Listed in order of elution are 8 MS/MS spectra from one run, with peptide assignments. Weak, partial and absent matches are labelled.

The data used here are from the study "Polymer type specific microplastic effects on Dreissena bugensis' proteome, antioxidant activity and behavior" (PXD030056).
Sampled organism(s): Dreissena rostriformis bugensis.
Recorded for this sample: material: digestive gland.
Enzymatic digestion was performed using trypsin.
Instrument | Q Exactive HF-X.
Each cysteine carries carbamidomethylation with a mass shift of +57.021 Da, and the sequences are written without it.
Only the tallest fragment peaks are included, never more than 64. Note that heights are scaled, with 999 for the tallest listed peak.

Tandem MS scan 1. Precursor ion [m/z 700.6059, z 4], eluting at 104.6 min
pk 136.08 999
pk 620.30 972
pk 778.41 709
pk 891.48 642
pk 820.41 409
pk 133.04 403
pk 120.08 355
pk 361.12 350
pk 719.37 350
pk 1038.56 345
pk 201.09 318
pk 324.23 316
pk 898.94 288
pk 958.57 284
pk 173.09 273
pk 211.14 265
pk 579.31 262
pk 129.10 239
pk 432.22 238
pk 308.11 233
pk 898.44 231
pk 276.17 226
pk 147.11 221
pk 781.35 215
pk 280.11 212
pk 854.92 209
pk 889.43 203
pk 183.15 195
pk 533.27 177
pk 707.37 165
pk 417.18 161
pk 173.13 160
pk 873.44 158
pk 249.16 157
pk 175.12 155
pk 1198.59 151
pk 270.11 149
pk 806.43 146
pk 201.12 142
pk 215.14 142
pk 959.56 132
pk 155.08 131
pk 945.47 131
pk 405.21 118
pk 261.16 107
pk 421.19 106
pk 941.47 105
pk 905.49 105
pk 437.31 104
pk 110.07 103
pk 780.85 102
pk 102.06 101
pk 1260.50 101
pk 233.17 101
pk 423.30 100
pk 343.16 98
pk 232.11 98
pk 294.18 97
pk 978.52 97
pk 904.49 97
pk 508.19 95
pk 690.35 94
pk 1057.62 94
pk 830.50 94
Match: no reliable match

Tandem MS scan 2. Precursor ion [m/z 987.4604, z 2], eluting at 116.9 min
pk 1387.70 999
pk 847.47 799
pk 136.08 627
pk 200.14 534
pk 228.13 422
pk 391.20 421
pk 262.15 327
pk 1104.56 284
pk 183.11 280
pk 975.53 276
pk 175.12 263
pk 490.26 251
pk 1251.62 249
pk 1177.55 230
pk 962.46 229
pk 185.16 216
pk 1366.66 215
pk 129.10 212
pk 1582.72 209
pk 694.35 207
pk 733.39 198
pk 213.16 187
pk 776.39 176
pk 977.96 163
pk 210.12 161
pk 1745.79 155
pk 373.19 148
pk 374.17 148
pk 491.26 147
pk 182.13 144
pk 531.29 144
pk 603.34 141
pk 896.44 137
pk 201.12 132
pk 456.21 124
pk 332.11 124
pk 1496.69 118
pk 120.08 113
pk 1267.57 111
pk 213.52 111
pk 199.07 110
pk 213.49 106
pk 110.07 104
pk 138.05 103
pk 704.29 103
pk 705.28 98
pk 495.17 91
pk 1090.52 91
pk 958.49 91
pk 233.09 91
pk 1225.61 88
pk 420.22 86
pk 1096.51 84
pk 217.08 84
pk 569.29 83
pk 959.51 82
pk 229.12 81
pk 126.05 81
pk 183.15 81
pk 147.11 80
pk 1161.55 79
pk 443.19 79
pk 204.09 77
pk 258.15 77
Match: QVYSEDFEQPFLVESR picked at isotope +1 [75%]; or Q(+0.98)VYSEDFEQPFLVESR [15%]
Deamidation and a 13C precursor both add about 1 Da.
Marked peaks under the best match: F immonium = 120.08, Y immonium = 136.08, y1 = 175.12, int(LV-CO) = 185.16, int(SE-H2O) = 199.07, a2 = 200.14, int(VE-CO) = 201.12, b2-H2O = 210.12, int(LV) = 213.16, int(SE) = 217.08, b2 = 228.13, int(VE) = 229.12, y2 = 262.15, int(SED) = 332.11, b3-H2O = 373.19, b3-NH3 = 374.17, b3 = 391.20, y4 = 490.26, int(YSED) = 495.17, y5 = 603.34, b6-H2O = 704.29, b6-NH3 = 705.28, y6-NH3 = 733.39, y7 = 847.47, y8-NH3 = 958.49, y8 = 975.53, p-H2O(2+) = 977.96, y9 = 1104.56, y10 = 1251.62, y11 = 1366.66, b13 = 1582.72, y14 = 1745.79

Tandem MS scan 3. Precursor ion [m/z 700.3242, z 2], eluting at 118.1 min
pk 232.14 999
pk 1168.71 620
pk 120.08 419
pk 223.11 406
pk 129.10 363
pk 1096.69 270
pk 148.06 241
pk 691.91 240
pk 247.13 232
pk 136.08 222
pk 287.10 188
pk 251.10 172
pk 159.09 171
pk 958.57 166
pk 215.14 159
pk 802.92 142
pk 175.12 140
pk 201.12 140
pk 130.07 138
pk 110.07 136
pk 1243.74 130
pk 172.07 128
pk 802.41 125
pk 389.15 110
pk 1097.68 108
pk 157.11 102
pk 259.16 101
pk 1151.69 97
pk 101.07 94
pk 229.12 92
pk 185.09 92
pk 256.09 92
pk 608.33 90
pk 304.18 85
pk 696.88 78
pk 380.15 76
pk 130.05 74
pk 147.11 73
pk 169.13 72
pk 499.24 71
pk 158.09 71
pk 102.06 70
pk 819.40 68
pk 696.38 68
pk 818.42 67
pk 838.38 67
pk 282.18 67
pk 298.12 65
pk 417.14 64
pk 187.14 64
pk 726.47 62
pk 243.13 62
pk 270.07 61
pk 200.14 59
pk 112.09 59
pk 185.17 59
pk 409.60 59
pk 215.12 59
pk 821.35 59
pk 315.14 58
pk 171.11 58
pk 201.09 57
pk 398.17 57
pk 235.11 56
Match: GNDFFKEWQVE picked at isotope +1 [99%]
PTMs: none
Marked peaks: Q immonium = 101.07, E immonium = 102.06, F immonium = 120.08, y1-H2O = 130.05, y1 = 148.06, W immonium = 159.09, b2 = 172.07, y2-H2O = 229.12, y2 = 247.13, b3-NH3 = 270.07, b3 = 287.10, b4-NH3 = 417.14, b7-NH3 = 821.35

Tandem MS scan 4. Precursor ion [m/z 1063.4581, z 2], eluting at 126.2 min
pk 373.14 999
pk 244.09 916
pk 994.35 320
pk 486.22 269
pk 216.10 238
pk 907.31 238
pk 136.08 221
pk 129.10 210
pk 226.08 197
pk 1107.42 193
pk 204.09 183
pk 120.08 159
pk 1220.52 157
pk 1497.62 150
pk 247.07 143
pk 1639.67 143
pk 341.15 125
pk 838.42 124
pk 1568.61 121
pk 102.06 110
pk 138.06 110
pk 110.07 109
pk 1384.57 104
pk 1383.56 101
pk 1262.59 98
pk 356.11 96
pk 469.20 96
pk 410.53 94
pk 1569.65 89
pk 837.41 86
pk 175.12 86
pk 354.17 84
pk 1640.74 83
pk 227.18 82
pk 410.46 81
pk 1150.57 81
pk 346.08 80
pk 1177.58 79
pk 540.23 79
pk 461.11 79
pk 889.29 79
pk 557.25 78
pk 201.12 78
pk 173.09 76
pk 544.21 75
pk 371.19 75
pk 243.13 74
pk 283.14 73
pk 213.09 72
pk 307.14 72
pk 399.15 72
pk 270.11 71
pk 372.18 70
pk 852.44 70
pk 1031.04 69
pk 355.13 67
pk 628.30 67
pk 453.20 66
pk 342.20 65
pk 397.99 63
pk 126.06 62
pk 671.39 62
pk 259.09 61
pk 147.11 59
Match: NEELAANYLLSHGFDDDDS picked at isotope +1 [99%]
PTMs: none
Marked peaks: E immonium = 102.06, H immonium = 110.07, F immonium = 120.08, Y immonium = 136.08, int(LS) = 201.12, a2 = 216.10, b2-H2O = 226.08, int(LL) = 227.18, int(EL) = 243.13, b2 = 244.09, int(EE) = 259.09, b3-H2O = 355.13, b3-NH3 = 356.11, b3 = 373.14, int(DDDD) = 461.11, b4-NH3 = 469.20, b4 = 486.22, b5-NH3 = 540.23, b5 = 557.25, b6 = 628.30, y8-H2O = 889.29, y8 = 907.31, y9 = 994.35, y10 = 1107.42, y11 = 1220.52, y12 = 1383.56, y13 = 1497.62, y15 = 1639.67

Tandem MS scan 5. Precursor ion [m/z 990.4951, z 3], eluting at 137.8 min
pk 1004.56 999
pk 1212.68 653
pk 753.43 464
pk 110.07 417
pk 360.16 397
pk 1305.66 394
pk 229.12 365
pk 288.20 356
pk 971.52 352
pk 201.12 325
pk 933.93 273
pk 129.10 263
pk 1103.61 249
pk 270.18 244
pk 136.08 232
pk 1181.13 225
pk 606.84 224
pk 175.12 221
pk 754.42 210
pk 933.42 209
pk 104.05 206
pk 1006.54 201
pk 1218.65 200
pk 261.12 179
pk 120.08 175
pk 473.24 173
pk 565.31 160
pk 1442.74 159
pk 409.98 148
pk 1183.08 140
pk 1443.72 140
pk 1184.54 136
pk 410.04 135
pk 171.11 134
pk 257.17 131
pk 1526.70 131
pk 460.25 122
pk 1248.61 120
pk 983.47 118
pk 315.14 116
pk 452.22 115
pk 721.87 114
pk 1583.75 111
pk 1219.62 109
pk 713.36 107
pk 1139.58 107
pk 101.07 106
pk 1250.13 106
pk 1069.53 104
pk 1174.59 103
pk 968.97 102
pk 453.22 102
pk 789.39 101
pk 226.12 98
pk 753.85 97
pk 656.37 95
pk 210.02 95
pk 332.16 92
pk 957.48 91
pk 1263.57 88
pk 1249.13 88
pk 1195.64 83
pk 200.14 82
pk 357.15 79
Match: DLMLMSHLQDTIQHSDVPTQILYNR picked at isotope +1 [99%]
PTMs: none
Marked peaks: Q immonium = 101.07, M immonium = 104.05, H immonium = 110.07, Y immonium = 136.08, y1 = 175.12, a2 = 201.12, b2 = 229.12, a3 = 332.16, b3 = 360.16, y3 = 452.22, b4 = 473.24, y4 = 565.31, y12-NH3(2+) = 713.36, y12(2+) = 721.87, b16(2+) = 933.42, b16(2+) M+1 = 933.93, y8 = 1004.56, b9 = 1069.53, y9 = 1103.61, y19(2+) = 1139.58, y20-NH3(2+) = 1174.59, y20(2+) = 1183.08, b10 = 1184.54, y10 = 1218.65, y21(2+) = 1248.61, b22-H2O(2+) = 1250.13, y11 = 1305.66, y12 = 1442.74

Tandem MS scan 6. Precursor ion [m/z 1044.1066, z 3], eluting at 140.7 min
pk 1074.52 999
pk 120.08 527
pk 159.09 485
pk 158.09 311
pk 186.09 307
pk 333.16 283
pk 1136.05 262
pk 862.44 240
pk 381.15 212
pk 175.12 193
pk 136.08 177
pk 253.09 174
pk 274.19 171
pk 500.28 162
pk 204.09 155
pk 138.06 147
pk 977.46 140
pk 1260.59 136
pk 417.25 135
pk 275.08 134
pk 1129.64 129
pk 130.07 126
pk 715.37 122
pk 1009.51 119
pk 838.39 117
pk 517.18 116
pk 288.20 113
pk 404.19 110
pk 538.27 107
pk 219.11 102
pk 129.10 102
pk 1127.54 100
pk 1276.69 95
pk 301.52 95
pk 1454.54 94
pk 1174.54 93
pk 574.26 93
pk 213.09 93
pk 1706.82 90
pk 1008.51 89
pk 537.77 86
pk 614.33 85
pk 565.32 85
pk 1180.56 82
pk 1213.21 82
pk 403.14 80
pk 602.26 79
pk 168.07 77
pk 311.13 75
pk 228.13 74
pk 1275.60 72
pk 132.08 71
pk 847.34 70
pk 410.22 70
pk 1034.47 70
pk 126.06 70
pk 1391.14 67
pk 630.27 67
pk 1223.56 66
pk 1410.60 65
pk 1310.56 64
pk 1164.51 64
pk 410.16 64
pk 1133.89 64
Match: NKDGGDYDGWCWPGSSSWPDFTNPEVR picked at isotope +1 [90%]
PTMs: only the fixed ones
Marked peaks: F immonium = 120.08, Y immonium = 136.08, y1-NH3 = 158.09, W immonium = 159.09, y1 = 175.12, int(PD) = 213.09, y2 = 274.19, y4 = 500.28, y9(2+) = 537.77, y9(2+) M+1 = 538.27, int(PGSSSW) = 602.26, y5 = 614.33, y6 = 715.37, y15(2+) = 838.39, y7 = 862.44, y8 = 977.46, y9 = 1074.52, y10 = 1260.59, b12 = 1454.54

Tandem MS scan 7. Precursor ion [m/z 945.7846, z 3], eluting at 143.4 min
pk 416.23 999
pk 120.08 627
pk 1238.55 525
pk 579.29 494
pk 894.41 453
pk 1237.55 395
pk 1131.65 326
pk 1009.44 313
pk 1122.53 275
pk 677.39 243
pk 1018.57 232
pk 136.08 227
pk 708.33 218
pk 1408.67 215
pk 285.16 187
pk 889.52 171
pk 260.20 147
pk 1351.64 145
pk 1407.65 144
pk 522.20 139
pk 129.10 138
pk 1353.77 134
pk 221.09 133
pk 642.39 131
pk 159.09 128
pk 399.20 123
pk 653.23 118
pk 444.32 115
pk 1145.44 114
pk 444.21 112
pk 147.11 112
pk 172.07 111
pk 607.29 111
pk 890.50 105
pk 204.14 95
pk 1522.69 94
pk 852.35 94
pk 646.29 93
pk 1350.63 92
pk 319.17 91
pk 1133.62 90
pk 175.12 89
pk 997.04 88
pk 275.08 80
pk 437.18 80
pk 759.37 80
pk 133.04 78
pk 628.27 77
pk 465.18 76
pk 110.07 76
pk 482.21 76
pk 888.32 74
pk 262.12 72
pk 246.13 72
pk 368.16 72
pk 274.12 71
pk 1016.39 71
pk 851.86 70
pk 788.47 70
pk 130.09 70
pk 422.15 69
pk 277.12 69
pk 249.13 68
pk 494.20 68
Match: FECQHGEQECIGNLIETCAIAIIK picked at isotope +2 [98%]
PTMs: only the fixed ones
Marked peaks: H immonium = 110.07, F immonium = 120.08, y1-H2O = 129.10, y1-NH3 = 130.09, C(cam) immonium = 133.04, y1 = 147.11, a2 = 249.13, y2 = 260.20, b2 = 277.12, int(IGN) = 285.16, y4 = 444.32, b10(2+) = 653.23, y7 = 788.47, b14(2+) = 851.86, b7 = 888.32, y8 = 889.52, b8 = 1016.39, y9 = 1018.57, y10 = 1131.65, b9 = 1145.44

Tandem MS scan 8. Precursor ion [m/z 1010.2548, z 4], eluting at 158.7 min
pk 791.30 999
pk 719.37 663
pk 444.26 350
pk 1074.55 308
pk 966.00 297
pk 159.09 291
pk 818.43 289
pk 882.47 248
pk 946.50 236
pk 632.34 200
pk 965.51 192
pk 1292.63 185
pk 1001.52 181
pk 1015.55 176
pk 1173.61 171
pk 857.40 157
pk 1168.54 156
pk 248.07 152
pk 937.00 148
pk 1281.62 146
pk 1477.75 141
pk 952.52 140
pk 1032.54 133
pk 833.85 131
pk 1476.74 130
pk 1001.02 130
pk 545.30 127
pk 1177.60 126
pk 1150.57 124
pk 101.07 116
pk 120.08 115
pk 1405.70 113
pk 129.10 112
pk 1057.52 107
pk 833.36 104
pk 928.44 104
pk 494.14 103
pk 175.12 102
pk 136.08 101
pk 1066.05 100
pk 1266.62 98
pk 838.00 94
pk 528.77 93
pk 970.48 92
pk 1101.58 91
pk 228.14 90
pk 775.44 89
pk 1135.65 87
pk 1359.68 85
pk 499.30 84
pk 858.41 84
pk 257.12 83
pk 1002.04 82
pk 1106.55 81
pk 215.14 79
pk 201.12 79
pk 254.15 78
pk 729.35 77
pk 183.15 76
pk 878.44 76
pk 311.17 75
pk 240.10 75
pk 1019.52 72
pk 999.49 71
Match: AAQQTDEILNSILPPREWTESGQ(+0.98)LWVQQVSSTPATR [55%]; or AAQQTDEILN(+0.98)SILPPREWTESGQLWVQQVSSTPATR [20%]; or AAQQTDEILNSILPPREWTESGQLWVQQVSSTPATR picked at isotope +1 [15%]
Deamidation and a 13C precursor both add about 1 Da.
Marked peaks under the best match: Q immonium = 101.07, W immonium = 159.09, y1 = 175.12, y4 = 444.26, y10-H2O(2+) = 528.77, y5 = 545.30, y6 = 632.34, y7 = 719.37, y8 = 818.43, b8 = 857.40, y9 = 946.50, b9 = 970.48, y10-NH3 = 1057.52, y10 = 1074.55, y11 = 1173.61, b12-H2O = 1266.62, y26(2+) = 1477.75